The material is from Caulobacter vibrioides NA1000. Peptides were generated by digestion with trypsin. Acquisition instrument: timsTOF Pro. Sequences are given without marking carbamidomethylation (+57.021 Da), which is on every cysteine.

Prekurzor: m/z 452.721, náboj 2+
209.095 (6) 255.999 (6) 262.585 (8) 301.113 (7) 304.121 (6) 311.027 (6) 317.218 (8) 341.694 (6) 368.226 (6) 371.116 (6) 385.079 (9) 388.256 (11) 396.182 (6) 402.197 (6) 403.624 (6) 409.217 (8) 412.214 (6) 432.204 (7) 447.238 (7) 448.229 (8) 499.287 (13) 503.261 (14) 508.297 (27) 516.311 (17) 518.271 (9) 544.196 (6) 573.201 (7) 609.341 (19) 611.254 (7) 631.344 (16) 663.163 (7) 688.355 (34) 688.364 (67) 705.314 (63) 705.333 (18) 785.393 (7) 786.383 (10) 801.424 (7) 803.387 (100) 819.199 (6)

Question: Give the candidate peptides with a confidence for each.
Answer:
  TDGDQAGIK - 0.99

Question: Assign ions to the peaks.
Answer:
  301.113 int GDQ
  317.218 y3
  371.116 b4-18
  388.256 y4
  402.197 y8^2
  499.287 y5-17
  516.311 y5
  631.344 y6
  688.364 y7
  803.387 y8

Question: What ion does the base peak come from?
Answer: At m/z 803.387 the ion is y8, which denotes the last 8 residues (DGDQAGIK), charge 1+.

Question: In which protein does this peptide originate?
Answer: Peptide chain release factor 2 (prfB, B8GWM3), residues 164 to 172.

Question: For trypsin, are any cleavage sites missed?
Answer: Missed cleavages: none.

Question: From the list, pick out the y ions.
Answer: y3, y4, y5, y6, y7 and y8.